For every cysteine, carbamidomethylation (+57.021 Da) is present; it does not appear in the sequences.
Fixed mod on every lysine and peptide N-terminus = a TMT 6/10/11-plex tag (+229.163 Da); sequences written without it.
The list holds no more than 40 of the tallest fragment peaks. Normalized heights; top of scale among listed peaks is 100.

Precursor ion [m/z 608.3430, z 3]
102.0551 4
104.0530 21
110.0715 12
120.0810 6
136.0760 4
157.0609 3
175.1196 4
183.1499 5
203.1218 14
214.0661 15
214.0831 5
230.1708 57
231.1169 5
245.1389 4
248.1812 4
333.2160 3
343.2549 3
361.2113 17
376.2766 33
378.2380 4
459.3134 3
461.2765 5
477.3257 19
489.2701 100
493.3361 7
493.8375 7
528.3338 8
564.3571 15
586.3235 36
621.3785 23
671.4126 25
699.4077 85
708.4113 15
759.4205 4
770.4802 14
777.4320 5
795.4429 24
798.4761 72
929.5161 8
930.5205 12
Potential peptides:
1. MQPLVMVSSGSTK | almost certain
Mods: only the fixed ones
Molecular formula: C73[13C]8H141N17[15N]2O23S2
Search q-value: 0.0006
Observed mass: 1822.007 Da
Labelled peaks: 489.27 b2, 699.41 b4, 798.48 b5, 230.17 tag ion, 586.32 b3, 376.28 y1, 671.41 a4, 795.44 y6, 621.38 y4, 104.05 imm(M), 477.33 y2, 361.21 b1, 564.36 y3, 708.41 y5, 203.12 int. VM-28, 770.48 a5, 929.52 b6, 777.43 y6-18, 461.28 a2, 231.12 int. VM, 333.22 a1, 459.31 y2-18

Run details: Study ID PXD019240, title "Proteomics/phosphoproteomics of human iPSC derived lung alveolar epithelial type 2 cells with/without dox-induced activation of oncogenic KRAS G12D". Biological source: Homo sapiens. Conditions of this sample: strain: iPSC line with NKX2-1 GFP and SFTPC tdTomato reporters; material: iPSC-derived alveolar epithelial type 2 cells; genotype: doxycycline-inducible KRAS G12D in AAVS1; extract: whole proteome; tmt mix: doxycycline vs vehicle. Digestion protease: trypsin. Recorded on Q Exactive HF-X. Processing: isotope clusters collapsed and converted to charge 1; other peaks left as measured.